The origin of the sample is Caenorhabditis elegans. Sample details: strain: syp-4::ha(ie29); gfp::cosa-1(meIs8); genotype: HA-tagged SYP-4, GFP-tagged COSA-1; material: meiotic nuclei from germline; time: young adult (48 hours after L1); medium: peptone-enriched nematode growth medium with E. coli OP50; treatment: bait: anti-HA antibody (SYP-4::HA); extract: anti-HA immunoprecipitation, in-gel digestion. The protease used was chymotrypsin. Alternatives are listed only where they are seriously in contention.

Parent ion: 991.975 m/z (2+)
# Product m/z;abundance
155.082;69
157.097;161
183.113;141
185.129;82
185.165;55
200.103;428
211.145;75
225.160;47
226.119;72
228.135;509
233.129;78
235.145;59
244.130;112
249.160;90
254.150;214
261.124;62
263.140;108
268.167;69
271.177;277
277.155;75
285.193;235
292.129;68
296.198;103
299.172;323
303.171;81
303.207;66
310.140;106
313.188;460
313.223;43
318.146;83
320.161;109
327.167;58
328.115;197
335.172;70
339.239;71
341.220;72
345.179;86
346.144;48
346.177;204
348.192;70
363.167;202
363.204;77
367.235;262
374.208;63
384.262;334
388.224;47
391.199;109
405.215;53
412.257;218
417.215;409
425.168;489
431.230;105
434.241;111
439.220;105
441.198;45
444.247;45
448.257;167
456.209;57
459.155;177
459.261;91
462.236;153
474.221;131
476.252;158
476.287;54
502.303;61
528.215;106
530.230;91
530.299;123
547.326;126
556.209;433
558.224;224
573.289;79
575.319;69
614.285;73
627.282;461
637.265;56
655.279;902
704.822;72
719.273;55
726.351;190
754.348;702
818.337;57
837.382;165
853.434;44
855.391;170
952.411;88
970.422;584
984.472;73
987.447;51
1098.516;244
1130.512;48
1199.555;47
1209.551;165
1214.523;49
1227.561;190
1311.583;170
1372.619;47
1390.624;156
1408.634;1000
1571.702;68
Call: VGAALYPPDDMVVTDKEY - 0.99
Modifications: none | Chemical formula: C89H135N19O30S | Calculated mass: 1981.9343 Da | Bond coverage: 10 of 17 | Protein: NADH dehydrogenase [ubiquinone] 1 alpha subcomplex assembly factor 3 (nuaf-3, Q93931) | Protein's organism: Caenorhabditis elegans | Residues the ladder does not order: V1-G2, V12-D15, K16-Y18
Peak identities:
* 1408.634 = y12
* 655.279 = internal-PPDDMV
* 228.135 = b3
* 425.168 = internal-PPDD
* 313.188 = internal-GAAL
* 556.209 = internal-PPDDM
* 200.103 = internal-GAA
* 384.262 = a5
* 299.172 = b4
* 271.177 = a4
* 558.224 = internal-PDDMV
* 412.257 = b5
* 328.115 = internal-PDD
* 459.155 = internal-PDDM
* 1311.583 = y11
* 157.097 = b2
* 1390.624 = y12-18
* 474.221 = internal-TDKE
* 547.326 = a6
* 310.140 = internal-PPD
* 439.220 = y3
* 431.230 = internal-MVVT
* 345.179 = internal-TDK
* 984.472 = y8
* 704.822 = y12^2+
* 348.192 = internal-ALY
* 575.319 = b6
* 1571.702 = y13
* 374.208 = internal-LYP
* 327.167 = internal-TDK-18
* 1214.523 = y10
* 1130.512 = b11
* 346.144 = internal-DMV
* 444.247 = internal-VTDK
* 853.434 = y7